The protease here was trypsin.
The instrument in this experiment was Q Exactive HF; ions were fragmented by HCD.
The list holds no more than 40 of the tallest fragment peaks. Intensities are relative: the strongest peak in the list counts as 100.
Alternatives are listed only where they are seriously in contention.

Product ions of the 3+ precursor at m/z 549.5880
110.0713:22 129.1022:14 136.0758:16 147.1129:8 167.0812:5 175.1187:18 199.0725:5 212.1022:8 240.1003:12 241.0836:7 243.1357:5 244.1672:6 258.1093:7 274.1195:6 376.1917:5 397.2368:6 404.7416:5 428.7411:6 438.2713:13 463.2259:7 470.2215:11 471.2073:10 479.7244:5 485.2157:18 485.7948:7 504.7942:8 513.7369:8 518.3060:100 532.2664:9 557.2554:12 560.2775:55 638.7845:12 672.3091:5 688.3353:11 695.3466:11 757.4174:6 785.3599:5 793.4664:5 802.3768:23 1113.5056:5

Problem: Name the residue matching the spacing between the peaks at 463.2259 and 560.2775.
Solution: The residue matching the gap of 97.0516 is proline (P), residue mass 97.0528.

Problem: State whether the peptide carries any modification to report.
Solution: No, there is none to report.

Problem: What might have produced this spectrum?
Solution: {"QEIYSSHNQPSSGGR": "confident"}

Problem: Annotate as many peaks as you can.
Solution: y1 at 175.12, y4 at 376.19, y5 at 463.23, y6 at 560.28, y7 at 688.34, y8 at 802.38, y9++ at 470.22, y10++ at 513.74, y11 at 1113.51, y11++ at 557.26, y12++ at 638.78, b2 at 258.11, y8-NH3 at 785.36, b2-H2O at 240.10, b2-NH3 at 241.08, b8-H2O++ at 471.21, EI internal at 243.14, immonium H at 110.07, immonium Y at 136.08

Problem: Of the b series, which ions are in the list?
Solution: b2.

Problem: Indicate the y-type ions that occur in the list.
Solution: y1, y4, y5, y6, y7, y8, y9, y10, y11 and y12.

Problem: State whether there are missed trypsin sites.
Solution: None were missed.